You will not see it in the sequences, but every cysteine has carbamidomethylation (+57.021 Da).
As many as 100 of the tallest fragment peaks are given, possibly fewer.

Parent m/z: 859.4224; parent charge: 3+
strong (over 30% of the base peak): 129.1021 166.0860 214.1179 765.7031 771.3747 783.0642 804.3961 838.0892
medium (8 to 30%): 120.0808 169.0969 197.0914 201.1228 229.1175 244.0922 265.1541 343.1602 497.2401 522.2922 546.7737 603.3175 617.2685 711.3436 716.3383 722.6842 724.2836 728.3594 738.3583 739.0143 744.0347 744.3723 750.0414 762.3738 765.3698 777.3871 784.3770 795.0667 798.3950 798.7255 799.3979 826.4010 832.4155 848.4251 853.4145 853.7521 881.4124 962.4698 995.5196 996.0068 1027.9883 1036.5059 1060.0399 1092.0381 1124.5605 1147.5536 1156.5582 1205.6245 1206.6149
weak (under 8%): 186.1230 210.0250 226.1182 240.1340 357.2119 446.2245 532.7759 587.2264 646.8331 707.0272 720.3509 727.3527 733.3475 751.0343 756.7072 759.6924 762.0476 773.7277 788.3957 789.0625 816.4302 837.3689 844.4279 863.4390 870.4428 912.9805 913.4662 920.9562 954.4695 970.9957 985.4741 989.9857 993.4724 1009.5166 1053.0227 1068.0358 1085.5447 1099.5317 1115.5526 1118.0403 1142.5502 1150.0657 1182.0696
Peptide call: VNEEDHLRVISM(+15.99)QKGGNMKEVF (99%)
Modified residues: oxidation on M12; Theoretical neutral mass: 2575.2523 Da; Error: -2.7 ppm; Explained intensity: 36%; Cleavages seen: 19 of 21; Protein: Creatine kinase B-type (CKB, P12277); Species: Homo sapiens; Neutral mass: 2575.245 Da
Marked peaks:
120.0808 imm(F)
166.0860 y1
186.1230 a2
197.0914 b2-NH3
214.1179 b2
265.1541 y2
343.1602 b3
357.2119 int(KEV)
497.2401 b8^2
522.2922 y4
546.7737 b9^2
587.2264 b5
603.3175 b10^2
646.8331 b11^2
711.3436 b12-H2O^2
720.3509 b12^2
724.2836 b6
784.3770 b13^2
826.4010 y21^3
837.3689 b7
838.0892 precursor-CH4SO^3
848.4251 b14^2
853.4145 precursor-H2O^3
853.7521 precursor-NH3^3
870.4428 y15^2
881.4124 y8
962.4698 b17^2
993.4724 b8
995.5196 y17^2
1009.5166 y9
1027.9883 b18^2
1053.0227 y18^2
1092.0381 b19^2
1147.5536 b20-H2O^2
1156.5582 b20^2
1182.0696 y20^2
1205.6245 b10

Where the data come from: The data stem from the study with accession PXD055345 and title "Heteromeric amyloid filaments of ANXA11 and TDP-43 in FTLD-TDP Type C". The material is from Homo sapiens. Sample conditions: material: prefrontal cortex, sarkosyl-insoluble filament extract; clinical group: FTLD-TDP type C; extract: sarkosyl-insoluble, chymotrypsin digest; fraction: 4. Digestion protease: chymotrypsin. Instrument and fragmentation method: Q Exactive Plus, HCD.